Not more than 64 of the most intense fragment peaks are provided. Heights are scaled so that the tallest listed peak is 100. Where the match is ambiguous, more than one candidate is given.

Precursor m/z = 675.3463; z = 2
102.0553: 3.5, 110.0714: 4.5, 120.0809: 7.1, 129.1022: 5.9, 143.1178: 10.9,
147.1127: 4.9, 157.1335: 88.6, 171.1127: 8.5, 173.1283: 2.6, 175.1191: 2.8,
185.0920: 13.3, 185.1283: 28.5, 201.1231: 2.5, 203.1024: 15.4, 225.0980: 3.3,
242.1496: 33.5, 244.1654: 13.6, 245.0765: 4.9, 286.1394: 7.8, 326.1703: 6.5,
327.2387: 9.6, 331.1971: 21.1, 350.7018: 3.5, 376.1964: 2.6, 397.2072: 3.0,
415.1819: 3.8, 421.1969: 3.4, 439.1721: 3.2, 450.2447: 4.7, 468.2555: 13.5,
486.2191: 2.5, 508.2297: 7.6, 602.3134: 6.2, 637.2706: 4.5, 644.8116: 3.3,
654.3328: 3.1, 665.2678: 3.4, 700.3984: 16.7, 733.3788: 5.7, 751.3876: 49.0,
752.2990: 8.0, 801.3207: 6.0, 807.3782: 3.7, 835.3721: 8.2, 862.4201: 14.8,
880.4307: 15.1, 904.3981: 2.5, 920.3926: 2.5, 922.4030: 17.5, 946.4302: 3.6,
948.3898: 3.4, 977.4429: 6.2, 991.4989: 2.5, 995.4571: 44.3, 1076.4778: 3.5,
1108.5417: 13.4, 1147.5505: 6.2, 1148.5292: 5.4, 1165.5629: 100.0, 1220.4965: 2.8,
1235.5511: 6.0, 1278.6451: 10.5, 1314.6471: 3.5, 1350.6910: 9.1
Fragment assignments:
1165.5629,y10
157.1335,a2
751.3876,y6
995.4571,y8
242.1496,b3
185.1283,b2
331.1971,y3
880.4307,y7
862.4201,y7-H2O
244.1654,y2
468.2555,y4
1108.5417,y9
185.0920,int. SP
143.1178,int. IG-CO
1278.6451,y11
171.1127,int. IG
286.1394,int. GLD
508.2297,int. PWHS
1147.5505,y10-H2O
977.4429,y8-H2O
129.1022,y1-H2O
733.3788,y6-H2O
1148.5292,y10-NH3
245.0765,int. DE
147.1127,y1
450.2447,y4-H2O
110.0714,immonium H
415.1819,int. GLDE
102.0553,immonium E
421.1969,int. PWH
225.0980,int. HS
654.3328,y5
376.1964,y6++
Leading candidate: AIGLDEPWHSPK
Est. probability: 99%
Molecular formula: C62H92N16O18; Precursor error: +0.4 ppm; Matched intensity: 76%; Bond coverage: 11 of 11; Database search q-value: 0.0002; Protein match: ABC-type dipeptide/oligopeptide/nickel transport system, permease component (NCAV_1567, A0A2K5ASW4); Location: 78-89; Neutral mass: 1348.678 Da; Order not fixed by the main ion series: none

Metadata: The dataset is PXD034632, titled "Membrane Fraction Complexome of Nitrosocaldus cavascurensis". The origin of the sample is Candidatus Nitrosocaldus cavascurensis. The sample: material: cell membrane fraction; medium: freshwater medium with 1 mM ammonium chloride and 1 mM pyruvate; setting: bioreactor batch culture at 68 °C, pH 7.0; extract: n-dodecyl-beta-D-maltoside solubilized membrane proteins, blue-native PAGE gel bands. The digestion used trypsin. The measurements were made on Q Exactive HF. Charge deconvolution was applied to those fragments whose charge was readable.